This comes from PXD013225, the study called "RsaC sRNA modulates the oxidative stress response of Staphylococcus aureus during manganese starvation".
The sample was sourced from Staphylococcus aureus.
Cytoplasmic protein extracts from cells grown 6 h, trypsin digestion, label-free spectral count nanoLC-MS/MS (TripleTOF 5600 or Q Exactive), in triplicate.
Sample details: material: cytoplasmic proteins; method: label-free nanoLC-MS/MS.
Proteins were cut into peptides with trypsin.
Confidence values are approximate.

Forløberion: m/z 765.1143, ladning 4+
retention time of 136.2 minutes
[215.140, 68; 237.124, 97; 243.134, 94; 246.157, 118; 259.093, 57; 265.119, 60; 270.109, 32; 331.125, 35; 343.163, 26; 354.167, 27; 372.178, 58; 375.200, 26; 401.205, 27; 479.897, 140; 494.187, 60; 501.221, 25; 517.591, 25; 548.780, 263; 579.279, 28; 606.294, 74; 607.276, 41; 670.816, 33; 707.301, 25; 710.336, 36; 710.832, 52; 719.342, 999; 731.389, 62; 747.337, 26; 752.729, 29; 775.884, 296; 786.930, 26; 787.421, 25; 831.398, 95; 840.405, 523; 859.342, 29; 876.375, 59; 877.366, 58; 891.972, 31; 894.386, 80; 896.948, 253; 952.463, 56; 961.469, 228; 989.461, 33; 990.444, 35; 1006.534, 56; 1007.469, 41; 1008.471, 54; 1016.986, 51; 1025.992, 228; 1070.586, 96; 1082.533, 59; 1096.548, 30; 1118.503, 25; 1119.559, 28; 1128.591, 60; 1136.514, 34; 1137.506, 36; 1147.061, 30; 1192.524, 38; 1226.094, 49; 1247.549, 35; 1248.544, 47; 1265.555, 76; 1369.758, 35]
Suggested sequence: YTNDLGTEIEEIEIPEDHLDRAEEAR [0.99]
PTMs: none
Molecular formula: C129H201N35O51
Calculated monoisotopic mass: 3056.4211 Da
Explained intensity: 89%
Cleavages seen: 16 of 25
Measured neutral mass: 3056.428 Da
Residues the ladder does not order: Y1-T2, N3-D4, G6-T7, H18-E23, A25-R26
Marked peaks:
| m/z | ion |
|---|---|
| 246.157 | y2 |
| 375.200 | y3 |
| 1096.548 | y9 |
| 548.780 | y9++ |
| 606.294 | y10++ |
| 670.816 | y11++ |
| 719.342 | y12++ |
| 479.897 | y12+++ |
| 775.884 | y13++ |
| 517.591 | y13+++ |
| 840.405 | y14++ |
| 896.948 | y15++ |
| 961.469 | y16++ |
| 1025.992 | y17++ |
| 1082.533 | y18++ |
| 1147.061 | y19++ |
| 1226.094 | y21++ |
| 265.119 | b2 |
| 494.187 | b4 |
| 607.276 | b5 |
| 894.386 | b8 |
| 1007.469 | b9 |
| 1136.514 | b10 |
| 1265.555 | b11 |
| 710.336 | y12-H2O++ |
| 710.832 | y12-NH3++ |
| 831.398 | y14-H2O++ |
| 952.463 | y16-H2O++ |
| 1016.986 | y17-H2O++ |
| 747.337 | b7-H2O |
| 876.375 | b8-H2O |
| 877.366 | b8-NH3 |
| 989.461 | b9-H2O |
| 990.444 | b9-NH3 |
| 1118.503 | b10-H2O |
| 1247.549 | b11-H2O |
| 237.124 | a2 |
| 579.279 | a5 |
| 215.140 | internal-EI-CO |
| 243.134 | internal-EI |
| 259.093 | internal-EE |
| 331.125 | internal-TND |
| 343.163 | internal-NDL |
| 354.167 | internal-EIE-H2O |
| 372.178 | internal-EIE |
| 401.205 | internal-LGTE |
| 501.221 | internal-EIEE |
| 707.301 | internal-PEDHLD |
| 1248.544 | b11-H2O isotope |